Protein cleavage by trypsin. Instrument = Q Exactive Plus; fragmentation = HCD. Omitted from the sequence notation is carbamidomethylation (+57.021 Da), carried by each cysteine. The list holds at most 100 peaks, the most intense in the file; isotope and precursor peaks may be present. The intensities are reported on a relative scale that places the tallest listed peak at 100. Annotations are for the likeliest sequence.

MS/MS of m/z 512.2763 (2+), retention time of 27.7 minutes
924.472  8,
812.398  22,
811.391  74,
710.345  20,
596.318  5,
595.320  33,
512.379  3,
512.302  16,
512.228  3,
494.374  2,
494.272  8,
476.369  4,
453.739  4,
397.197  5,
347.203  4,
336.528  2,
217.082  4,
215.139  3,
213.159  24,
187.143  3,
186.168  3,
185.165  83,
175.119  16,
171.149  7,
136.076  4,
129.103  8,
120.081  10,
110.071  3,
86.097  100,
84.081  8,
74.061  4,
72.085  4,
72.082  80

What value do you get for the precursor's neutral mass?
The value is 1022.538 Da, the product of (m/z − 1.00728) and 2.

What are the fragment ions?
175.119 (y1) | 347.203 (y3) | 494.272 (y4) | 595.320 (y5) | 710.345 (y6) | 811.391 (y7) | 924.472 (y8) | 213.159 (b2) | 397.197 (y7-H2O^2) | 453.739 (y8-H2O^2) | 185.165 (a2) | 187.143 (internal LT-CO) | 215.139 (internal LT) | 217.082 (internal TD) | 72.082 (immonium V) | 74.061 (immonium T) | 86.097 (immonium L/I) | 120.081 (immonium F) | 186.168 (a2+i) | 596.318 (y5+i) | 812.398 (y7+i)

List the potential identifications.
VLTDTFTAR, almost certain

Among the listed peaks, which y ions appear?
y1, y3, y4, y5, y6, y7 and y8.